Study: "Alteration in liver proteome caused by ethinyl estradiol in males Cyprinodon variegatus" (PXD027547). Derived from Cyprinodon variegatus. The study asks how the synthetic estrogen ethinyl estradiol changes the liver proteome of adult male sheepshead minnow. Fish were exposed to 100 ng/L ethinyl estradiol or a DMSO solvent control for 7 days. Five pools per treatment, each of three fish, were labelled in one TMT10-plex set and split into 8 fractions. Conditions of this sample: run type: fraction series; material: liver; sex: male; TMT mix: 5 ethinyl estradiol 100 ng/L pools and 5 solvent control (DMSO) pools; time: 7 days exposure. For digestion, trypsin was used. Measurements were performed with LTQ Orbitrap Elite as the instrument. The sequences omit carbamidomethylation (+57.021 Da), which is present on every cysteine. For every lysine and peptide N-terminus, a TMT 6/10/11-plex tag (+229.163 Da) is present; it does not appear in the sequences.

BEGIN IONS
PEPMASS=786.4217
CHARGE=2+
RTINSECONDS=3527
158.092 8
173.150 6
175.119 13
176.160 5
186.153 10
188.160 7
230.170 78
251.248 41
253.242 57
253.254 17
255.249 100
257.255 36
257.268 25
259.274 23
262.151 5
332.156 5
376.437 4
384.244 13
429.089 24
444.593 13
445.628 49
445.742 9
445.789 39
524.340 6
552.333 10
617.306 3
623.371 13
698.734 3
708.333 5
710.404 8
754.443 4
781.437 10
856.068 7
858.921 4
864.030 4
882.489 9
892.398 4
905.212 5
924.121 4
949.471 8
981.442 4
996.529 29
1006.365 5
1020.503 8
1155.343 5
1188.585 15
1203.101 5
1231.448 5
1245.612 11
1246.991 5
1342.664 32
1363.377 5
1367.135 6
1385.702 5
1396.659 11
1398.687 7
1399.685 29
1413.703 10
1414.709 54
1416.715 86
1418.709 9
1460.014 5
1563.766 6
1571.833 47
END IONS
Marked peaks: y1-NH3 = 158.092, y1 = 175.119, whole tag = 230.170, y2 = 262.151, y3-NH3 = 332.156, b2 = 384.244, a4 = 524.340, b4 = 552.333, b5 = 623.371, b6 = 710.404, b7 = 781.437, b8 = 882.489, y10 = 949.471, b9 = 996.529, y11 = 1020.503, y13 = 1188.585, y14 = 1245.612, precursor = 1571.833
Proposed peptides:
#1 PGPAASATNVGASSR (prob. 99%)
Modifications: only the fixed ones | Elemental formula: C62[13C]4H111N20[15N]O23 | Share of listed intensity explained: 27% | Cleavages seen: 10 of 14 | From protein: Protein transport protein Sec61 subunit beta (A0A3Q2CQE6) | Order not fixed by the main ion series: P3-A4, V10-S13